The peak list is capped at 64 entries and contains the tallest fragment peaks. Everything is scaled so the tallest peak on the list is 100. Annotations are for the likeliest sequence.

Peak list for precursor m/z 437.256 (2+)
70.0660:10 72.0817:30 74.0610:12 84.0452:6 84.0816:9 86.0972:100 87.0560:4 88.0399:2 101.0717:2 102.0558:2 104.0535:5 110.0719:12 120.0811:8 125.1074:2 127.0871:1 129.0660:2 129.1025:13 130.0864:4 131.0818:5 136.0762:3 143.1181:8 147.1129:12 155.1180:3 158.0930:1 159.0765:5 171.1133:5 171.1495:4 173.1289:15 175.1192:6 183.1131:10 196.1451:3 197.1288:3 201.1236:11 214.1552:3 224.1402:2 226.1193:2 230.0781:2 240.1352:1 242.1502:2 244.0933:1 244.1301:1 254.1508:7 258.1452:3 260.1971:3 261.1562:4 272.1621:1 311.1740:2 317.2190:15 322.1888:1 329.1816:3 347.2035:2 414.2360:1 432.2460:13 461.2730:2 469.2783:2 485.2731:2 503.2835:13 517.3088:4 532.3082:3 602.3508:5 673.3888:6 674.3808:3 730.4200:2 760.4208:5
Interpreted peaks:
y1: 147.11
y2: 260.20
y6: 602.35
y7: 673.39
y8: 760.42
b2: 201.12
b3: 272.16
b5: 414.24
b6: 485.27
y1-H2O: 129.10
y1-NH3: 130.09
b2-H2O: 183.11
b3-H2O: 254.15
a2: 173.13
SA-CO internal: 131.08
SA internal: 159.08
imm E-H2O: 84.05
imm K-NH3: 84.08
imm L/I: 86.10
imm E: 102.06
Proposed peptides:
#1 LSAAAAEIK (confident, 99%)
Formula: C38H68N10O13
Theoretical neutral mass: 872.4967 Da
Backbone bonds with an ion: 7 of 8
Protein's organism: Glycine max
Neutral mass: 872.497 Da
Stretches of unproven order: none

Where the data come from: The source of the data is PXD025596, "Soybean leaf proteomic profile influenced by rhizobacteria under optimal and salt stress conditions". Taxonomy: Glycine max. Experimental condition: material: leaf; setting: growth chamber, vermiculite; time: 28 days after planting. The proteins underwent trypsin digestion. MS used: Q Exactive HF.